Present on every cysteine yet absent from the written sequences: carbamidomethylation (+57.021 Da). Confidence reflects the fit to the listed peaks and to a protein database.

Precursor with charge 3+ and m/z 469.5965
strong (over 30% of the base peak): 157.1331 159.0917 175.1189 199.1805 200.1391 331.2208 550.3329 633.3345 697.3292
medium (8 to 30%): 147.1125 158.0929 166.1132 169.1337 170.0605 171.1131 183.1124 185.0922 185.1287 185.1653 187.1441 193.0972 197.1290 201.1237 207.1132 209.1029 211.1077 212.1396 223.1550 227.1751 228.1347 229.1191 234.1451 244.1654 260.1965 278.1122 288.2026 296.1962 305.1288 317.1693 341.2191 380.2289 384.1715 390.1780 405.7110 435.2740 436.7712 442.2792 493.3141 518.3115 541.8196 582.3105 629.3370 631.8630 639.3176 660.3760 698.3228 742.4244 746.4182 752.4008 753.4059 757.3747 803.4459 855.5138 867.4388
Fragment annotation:
175.12,y1
331.22,y2
166.11,y2++
380.23,y6++
436.77,y7++
493.31,y8++
550.33,y9++
631.86,y10++
660.38,y11++
158.09,y1-NH3
629.34,y5-NH3
742.42,y6-NH3
855.51,y7-NH3
541.82,y9-NH3++
341.22,int. NIL
Rank 1: SGYNILIVTDRR - 0.99
Modified residues: none | Molecular formula: C61H103N19O19 | Calculated monoisotopic mass: 1405.7678 Da | Mass error: -0.1 ppm | Explained intensity: 27% | Cleavages seen: 8 of 11 | From protein: Glutamate synthase [NADPH] large chain (gltB, Q1LI91) | Location: 682-693 | Taxon: Cupriavidus metallidurans | Neutral mass: 1405.768 Da

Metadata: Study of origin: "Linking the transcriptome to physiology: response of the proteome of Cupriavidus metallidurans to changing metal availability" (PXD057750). The sample material stems from Cupriavidus metallidurans CH34. Experimental condition: medium: Tris-buffered mineral salt medium with sodium gluconate. The proteins had been digested by trypsin. Setup: Orbitrap Exploris 480, HCD.